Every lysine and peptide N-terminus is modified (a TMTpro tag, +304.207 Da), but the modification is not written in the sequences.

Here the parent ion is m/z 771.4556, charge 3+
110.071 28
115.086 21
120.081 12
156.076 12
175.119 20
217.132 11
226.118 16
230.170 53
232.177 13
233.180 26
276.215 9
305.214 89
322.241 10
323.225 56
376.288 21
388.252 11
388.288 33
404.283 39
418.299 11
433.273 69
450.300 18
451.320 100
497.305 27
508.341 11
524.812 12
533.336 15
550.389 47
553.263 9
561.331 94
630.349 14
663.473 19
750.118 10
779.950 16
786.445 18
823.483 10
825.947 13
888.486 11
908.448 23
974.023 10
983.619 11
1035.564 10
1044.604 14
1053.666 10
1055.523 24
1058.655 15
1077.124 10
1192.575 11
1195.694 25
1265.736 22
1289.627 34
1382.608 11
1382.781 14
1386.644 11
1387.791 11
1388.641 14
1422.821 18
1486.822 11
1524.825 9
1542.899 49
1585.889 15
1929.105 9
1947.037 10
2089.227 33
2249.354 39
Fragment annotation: {"cleaved tag": 305.214, "y1": 451.320, "y2": 550.389, "b5++": 630.349, "y3": 663.473, "p-CH4SO+++": 750.118, "b3-CH4SO": 983.619, "y6": 1053.666, "b5-CH4SO": 1195.694, "y8": 1265.736, "b7-CH4SO": 1422.821, "b7": 1486.822, "b8-CH4SO": 1585.889}
Top hit: M[+15.9949]YKPDLNYIVK
Est. probability: 0.90
Lower-ranked matches: nothing close
Modifications: oxidation on M1
Chemical formula: C89[13C]21H177N17[15N]6O27S
Theoretical neutral mass: 2311.3432 Da
Explained intensity: 26%
Bond coverage: 6 of 10
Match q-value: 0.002
Protein's organism: Mus musculus
Stretches of unproven order: M1-K3, P4-D5, L6-N7

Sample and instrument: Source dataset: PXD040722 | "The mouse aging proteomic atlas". Origin (species): Mus musculus. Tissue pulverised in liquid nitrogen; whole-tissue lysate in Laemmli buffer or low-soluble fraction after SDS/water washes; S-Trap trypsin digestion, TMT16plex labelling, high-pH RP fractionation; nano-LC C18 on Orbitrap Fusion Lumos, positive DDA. Experimental condition: strain: C57BL/6J; genotype: wild type; mixed in run: ages 6, 15, 24 and 30 months. The proteins had been digested by trypsin. For these measurements the instrument was Orbitrap Fusion Lumos.